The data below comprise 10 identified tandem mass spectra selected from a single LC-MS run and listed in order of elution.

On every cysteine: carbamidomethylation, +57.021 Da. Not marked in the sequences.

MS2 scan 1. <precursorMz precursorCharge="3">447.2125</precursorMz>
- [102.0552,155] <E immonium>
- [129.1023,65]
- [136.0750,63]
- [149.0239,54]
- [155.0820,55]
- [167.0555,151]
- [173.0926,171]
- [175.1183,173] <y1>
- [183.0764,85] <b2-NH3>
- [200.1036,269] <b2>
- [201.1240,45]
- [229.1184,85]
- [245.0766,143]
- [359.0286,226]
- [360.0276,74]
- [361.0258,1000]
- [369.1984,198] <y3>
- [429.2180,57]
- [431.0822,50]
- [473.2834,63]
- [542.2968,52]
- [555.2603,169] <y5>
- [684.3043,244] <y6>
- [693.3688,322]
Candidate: AQLDEVEADGHR - high, 90%

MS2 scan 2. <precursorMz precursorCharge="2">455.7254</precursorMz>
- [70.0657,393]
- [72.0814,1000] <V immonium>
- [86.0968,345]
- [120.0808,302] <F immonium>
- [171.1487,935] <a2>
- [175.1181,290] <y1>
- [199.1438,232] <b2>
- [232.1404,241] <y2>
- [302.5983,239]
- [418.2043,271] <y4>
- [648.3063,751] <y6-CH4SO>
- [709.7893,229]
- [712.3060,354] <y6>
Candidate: VVFM[Oxidation]ADGR - very high, 99%

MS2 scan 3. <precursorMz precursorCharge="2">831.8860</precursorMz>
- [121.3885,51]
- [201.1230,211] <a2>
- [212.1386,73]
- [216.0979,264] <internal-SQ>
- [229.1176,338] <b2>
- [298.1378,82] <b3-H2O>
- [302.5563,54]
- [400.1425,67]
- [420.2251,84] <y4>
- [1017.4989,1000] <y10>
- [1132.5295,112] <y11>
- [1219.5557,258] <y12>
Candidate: VESQSDPEAQTAAAMK - high, 90%

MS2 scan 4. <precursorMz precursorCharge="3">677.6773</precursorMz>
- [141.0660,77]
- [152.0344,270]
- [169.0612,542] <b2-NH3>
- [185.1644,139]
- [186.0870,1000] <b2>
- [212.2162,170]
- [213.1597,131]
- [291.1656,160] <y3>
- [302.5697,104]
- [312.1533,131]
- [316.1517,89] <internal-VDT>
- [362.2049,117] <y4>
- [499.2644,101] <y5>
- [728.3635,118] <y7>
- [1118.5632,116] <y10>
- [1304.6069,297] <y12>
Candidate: GQVDTLLGEDFKTQHASGK - high, 90%

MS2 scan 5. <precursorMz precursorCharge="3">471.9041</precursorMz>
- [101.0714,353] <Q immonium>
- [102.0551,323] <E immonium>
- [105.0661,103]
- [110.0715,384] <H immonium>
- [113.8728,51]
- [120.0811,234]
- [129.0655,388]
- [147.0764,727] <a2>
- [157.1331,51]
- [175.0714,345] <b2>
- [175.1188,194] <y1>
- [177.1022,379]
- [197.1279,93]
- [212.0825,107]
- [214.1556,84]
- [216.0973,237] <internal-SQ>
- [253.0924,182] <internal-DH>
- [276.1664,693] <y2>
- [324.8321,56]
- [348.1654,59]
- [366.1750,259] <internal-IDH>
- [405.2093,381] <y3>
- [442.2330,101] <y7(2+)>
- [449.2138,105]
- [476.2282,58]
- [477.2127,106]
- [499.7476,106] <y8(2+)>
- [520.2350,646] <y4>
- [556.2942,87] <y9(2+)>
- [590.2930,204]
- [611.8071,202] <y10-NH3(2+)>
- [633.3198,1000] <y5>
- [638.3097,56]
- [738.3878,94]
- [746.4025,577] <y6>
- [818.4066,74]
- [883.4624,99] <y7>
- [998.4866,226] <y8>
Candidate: SSQIDHLLDETR - very high, 99%

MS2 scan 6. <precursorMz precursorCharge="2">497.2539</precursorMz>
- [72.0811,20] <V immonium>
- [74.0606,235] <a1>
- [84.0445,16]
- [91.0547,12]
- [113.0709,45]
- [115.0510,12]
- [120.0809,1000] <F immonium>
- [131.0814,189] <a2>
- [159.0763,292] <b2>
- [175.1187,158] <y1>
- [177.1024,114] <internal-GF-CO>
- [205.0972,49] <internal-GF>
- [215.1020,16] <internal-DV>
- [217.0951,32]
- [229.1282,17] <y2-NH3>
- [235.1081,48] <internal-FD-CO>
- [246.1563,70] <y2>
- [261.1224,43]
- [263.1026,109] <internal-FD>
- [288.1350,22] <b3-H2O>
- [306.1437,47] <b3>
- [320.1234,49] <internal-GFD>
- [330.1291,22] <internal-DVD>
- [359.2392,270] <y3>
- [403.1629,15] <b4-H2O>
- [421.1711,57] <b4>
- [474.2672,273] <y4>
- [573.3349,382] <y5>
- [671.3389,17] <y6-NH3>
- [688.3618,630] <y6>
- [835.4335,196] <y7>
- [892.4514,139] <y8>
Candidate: TGFDVDIAR - very high, 99%

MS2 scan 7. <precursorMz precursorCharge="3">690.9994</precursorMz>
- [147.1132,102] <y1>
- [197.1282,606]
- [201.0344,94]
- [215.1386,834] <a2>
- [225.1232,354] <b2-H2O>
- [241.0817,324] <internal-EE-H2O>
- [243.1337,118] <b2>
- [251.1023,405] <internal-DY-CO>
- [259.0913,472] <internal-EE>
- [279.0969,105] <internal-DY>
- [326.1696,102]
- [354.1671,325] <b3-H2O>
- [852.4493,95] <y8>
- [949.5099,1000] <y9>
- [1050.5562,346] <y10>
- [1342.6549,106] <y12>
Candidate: ELEELDYETPANSGFTKK - high, 90%

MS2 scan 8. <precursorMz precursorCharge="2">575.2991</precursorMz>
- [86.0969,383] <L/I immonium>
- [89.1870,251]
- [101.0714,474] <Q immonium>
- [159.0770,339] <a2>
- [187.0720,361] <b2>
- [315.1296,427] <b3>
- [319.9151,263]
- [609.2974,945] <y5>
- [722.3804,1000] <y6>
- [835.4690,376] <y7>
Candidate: DAQLIAESFR - high, 90%

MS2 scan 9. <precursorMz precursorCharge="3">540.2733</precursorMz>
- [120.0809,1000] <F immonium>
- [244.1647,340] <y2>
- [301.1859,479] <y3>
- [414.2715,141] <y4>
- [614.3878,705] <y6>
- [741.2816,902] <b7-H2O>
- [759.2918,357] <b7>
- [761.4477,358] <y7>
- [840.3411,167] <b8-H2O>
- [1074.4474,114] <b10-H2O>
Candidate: EDGREGDVFSLIGPK - high, 90%

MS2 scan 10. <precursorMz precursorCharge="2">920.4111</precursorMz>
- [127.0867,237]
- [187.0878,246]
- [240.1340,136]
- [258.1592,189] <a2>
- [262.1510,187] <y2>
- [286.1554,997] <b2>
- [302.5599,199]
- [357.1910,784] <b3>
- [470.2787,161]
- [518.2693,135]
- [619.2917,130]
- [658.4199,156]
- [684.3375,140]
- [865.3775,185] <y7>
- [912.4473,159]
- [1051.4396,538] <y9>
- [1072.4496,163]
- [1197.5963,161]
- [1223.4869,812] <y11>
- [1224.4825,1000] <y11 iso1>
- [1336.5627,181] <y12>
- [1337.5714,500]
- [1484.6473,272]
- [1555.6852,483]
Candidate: VWAFLGDGEMDEVESR - high, 90%

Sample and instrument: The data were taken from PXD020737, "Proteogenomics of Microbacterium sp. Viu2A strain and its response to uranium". Biological source: Microbacterium sp. Peptides were generated by digestion with trypsin. Instrument = Q Exactive HF.